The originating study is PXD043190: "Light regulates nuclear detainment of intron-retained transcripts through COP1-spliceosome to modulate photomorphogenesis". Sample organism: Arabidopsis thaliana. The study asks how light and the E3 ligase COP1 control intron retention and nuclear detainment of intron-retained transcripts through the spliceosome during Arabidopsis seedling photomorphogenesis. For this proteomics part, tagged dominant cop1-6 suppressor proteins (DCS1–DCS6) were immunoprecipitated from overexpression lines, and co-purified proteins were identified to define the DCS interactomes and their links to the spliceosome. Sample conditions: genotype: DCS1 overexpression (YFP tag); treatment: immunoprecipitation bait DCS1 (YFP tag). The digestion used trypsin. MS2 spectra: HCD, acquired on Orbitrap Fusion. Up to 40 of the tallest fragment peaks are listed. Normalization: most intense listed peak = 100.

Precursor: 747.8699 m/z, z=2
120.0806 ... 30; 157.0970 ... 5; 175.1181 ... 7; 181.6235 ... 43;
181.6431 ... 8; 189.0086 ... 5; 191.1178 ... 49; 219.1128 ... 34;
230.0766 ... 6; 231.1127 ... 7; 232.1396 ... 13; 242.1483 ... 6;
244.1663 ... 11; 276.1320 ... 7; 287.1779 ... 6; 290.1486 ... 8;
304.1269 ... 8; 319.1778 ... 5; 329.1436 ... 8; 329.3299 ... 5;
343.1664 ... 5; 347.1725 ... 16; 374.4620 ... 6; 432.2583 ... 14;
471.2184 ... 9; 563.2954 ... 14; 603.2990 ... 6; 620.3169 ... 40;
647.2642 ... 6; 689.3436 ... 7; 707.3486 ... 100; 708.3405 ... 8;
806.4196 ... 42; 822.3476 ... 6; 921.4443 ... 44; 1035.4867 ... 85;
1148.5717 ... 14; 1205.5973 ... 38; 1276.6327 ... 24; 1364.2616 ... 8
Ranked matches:
  AFAGLNDVSGPSFGR, probability 99%
Mods: none; Calculated monoisotopic mass: 1493.7263 Da; Cleavages seen: 11 of 14; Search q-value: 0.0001; Cleavage: one end was not made by the enzyme
Fragment matches: immonium F at 120.0806 | y1 at 175.1181 | a2 at 191.1178 | b2 at 219.1128 | internal-ND at 230.0766 | y2 at 232.1396 | internal-AGL at 242.1483 | b3 at 290.1486 | a4 at 319.1778 | internal-NDV at 329.1436 | b4 at 347.1725 | y5 at 563.2954 | y12 2+ at 603.2990 | y6 at 620.3169 | y7-H2O at 689.3436 | y7 at 707.3486 | y8 at 806.4196 | y9 at 921.4443 | y10 at 1035.4867 | y11 at 1148.5717 | y12 at 1205.5973 | y13 at 1276.6327